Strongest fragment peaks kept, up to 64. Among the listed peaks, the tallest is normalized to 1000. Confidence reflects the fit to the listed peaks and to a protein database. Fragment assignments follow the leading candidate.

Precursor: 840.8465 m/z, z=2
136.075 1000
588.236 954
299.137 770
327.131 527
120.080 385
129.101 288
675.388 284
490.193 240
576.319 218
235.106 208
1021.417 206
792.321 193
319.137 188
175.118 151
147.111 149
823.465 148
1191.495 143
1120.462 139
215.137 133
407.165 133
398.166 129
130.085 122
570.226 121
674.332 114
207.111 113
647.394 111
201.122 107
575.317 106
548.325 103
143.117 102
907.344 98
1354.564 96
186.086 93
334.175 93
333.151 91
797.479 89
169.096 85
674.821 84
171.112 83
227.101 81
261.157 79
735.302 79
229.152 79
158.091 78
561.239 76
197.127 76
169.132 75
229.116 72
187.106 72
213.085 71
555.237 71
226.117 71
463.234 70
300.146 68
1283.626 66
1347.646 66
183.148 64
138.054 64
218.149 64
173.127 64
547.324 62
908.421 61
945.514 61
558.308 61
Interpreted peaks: 319.137: y2 | 588.236: y5 | 735.302: y6 | 792.321: y7 | 907.344: y8 | 1120.462: y10 | 1191.495: y11 | 1354.564: y12 | 327.131: b2 | 490.193: b3 | 570.226: y5-H2O | 299.137: a2 | 143.117: int AV-CO | 171.112: int AV | 207.111: int YA-CO | 235.106: int YA | 334.175: int YAV | 398.166: int YYA | 407.165: int PGDH | 120.080: immonium F | 136.075: immonium Y
What it could be: {"YYYAVNDGFPGDHY": "90%"}
Mods: none; Elemental formula: C80H97N17O24; Mass error: -6.4 ppm; Explained intensity: 57%; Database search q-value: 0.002; Measured neutral mass: 1679.678 Da; Peptide ends: one end was not made by the enzyme; Order not fixed by the main ion series: V5-N6, P10-D12, H13-Y14

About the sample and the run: Digestion: trypsin. The instrument in this experiment was Q Exactive Plus; ions were fragmented by HCD.